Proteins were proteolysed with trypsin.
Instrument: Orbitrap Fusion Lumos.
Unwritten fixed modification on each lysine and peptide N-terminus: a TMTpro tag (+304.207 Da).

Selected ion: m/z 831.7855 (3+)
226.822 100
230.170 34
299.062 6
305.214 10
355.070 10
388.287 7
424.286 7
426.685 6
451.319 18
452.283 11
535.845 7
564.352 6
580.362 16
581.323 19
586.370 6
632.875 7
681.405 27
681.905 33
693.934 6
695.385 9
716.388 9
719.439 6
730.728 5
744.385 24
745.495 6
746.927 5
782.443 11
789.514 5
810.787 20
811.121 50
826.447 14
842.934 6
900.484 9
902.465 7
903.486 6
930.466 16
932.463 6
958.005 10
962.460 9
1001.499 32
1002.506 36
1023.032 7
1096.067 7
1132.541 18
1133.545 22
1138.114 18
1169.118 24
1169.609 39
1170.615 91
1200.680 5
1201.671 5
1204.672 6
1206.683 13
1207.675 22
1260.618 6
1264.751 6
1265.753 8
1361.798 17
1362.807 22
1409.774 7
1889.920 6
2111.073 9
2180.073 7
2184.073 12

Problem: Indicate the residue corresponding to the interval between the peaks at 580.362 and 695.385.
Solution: With a residue mass of 115.027, aspartate (D) matches the gap of 115.023.

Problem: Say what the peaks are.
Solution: tag ion (305.214), a1 (424.286), y1 (451.319), b1 (452.283), y4++ (564.352), y2 (580.362), b2 (581.323), y5++ (632.875), y6++ (681.405), y6++ iso1 (681.905), y3 (695.385), a3 (716.388), b3 (744.385), y7++ (746.927), y8++ (782.443), a4 (902.465), b4 (930.466), b5 (1001.499), b5 iso1 (1002.506), b6 (1132.541), b6 iso1 (1133.545), y5 (1264.751), y5 iso1 (1265.753), y6 (1361.798), y6 iso1 (1362.807)

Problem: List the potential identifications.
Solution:
#1 FEYWAMPHKDEK (confidence 99%)